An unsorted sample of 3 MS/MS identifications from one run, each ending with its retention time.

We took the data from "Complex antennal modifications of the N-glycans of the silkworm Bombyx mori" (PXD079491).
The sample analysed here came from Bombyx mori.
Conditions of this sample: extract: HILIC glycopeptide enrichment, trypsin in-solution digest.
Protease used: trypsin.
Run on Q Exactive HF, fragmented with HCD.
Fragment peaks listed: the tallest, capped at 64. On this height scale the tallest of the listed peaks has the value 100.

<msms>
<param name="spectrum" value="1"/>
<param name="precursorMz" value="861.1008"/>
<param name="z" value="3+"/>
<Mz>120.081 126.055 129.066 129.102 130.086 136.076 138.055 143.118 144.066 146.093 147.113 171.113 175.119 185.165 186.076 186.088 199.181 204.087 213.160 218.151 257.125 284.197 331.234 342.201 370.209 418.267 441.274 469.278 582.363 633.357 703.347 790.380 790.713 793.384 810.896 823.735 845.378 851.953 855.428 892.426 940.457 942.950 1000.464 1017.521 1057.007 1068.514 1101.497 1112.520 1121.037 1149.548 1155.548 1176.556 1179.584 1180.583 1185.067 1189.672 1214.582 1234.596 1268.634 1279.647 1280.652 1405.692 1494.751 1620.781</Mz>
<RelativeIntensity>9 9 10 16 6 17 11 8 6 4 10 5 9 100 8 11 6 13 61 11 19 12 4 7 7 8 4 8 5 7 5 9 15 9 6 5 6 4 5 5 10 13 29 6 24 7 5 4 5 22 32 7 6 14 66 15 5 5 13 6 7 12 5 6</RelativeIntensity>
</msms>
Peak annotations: imm F 120.081, int. AG 129.066, y1-H2O 129.102, y1-NH3 130.086, imm Y 136.076, int. VA-CO 143.118, y1 147.113, int. VA 171.113, a2 185.165, int. GQ 186.088, b2 213.160, y2 218.151, int. AGQ 257.125, b3 284.197, y3 331.234, int. AGQI 370.209, y4 418.267, b5 469.278, b6 582.363, y6 633.357, y12^2 703.347, y21^3 790.380, y21^3 13C 790.713, y7 793.384, y14^2 810.896, precursor-NH3^3 855.428, y15^2 892.426, y8 940.457, y16^2 942.950, y17^2 1000.464, y18^2 1057.007, y9 1068.514, y19-NH3^2 1112.520, y19^2 1121.037, y20^2 1149.548, y10 1155.548, y21-NH3^2 1176.556, y21^2 1185.067, y22^2 1234.596, y11 1268.634, y12 1405.692, y14 1620.781
Call: IVAGQIDTYSQHISQFC(cam)SQSLAK
Confidence: 0.99
RT: 123.7 min

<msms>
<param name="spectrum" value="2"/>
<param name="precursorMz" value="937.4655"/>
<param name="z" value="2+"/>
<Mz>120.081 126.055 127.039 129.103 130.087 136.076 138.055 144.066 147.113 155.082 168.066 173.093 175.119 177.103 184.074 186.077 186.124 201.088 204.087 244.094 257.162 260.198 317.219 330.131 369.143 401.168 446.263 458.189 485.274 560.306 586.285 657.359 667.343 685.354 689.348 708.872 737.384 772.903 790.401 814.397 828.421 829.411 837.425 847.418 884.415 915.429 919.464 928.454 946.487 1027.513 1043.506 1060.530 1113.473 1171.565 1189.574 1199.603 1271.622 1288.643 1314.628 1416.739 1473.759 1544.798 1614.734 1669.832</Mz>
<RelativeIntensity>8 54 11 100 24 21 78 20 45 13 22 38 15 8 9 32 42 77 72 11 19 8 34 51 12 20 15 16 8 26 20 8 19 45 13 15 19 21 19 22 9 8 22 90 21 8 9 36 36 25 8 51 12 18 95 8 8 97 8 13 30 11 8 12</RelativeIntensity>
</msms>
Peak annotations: y1-H2O 129.103, y1-NH3 130.087, y1 147.113, a2 173.093, int. GK 186.124, b2 201.088, int. EN 244.094, int. AGK 257.162, y2 260.198, y3 317.219, b3 330.131, b4 401.168, y4 446.263, b5 458.189, y5 560.306, b6 586.285, a7 657.359, b7-H2O 667.343, b7 685.354, y6 689.348, y13^2 708.872, y14^2 737.384, y15^2 772.903, y7 790.401, b8 814.397, y16-H2O^2 828.421, y8-H2O 829.411, y16^2 837.425, y8 847.418, y9 946.487, b10 1027.513, y10-NH3 1043.506, y10 1060.530, y11-H2O 1171.565, y11 1189.574, y12-NH3 1271.622, y12 1288.643, b13 1314.628, y13 1416.739, y14 1473.759, y15 1544.798, b16 1614.734
Call: AEEAGKVENVGTENEGIK
Confidence: 0.99
RT: 88.0 min

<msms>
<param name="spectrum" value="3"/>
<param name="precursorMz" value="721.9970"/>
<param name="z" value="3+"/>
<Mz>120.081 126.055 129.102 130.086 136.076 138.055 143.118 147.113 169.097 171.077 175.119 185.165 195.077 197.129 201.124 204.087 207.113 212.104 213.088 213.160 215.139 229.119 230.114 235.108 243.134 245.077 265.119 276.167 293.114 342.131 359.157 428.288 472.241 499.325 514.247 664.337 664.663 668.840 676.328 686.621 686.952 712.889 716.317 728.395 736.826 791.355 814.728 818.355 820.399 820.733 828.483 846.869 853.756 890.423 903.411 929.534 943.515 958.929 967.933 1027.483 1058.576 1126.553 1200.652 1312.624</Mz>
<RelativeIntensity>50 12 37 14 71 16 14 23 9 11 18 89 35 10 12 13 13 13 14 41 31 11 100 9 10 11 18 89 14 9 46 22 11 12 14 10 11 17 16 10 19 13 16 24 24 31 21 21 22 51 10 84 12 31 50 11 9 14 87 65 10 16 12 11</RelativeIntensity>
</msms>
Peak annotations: imm Y 136.076, y1 175.119, int. EV-CO 201.124, b2-H2O 212.104, b2-NH3 213.088, int. EL-CO 215.139, int. EV 229.119, b2 230.114, int. EL 243.134, int. DE 245.077, y2 276.167, b3-NH3 342.131, b3 359.157, b4 472.241, y9^2 514.247, y6 676.328, precursor-NH3^3 716.317, y13^2 736.826, y7 791.355, y14^2 818.355, y15^2 846.869, y8 890.423, y16^2 903.411, y17-H2O^2 958.929, y17^2 967.933, y9 1027.483, y10 1126.553, y12 1312.624
Call: TQELGYC(cam)DAVHVDEVGDTR
Confidence: 0.99
RT: 95.9 min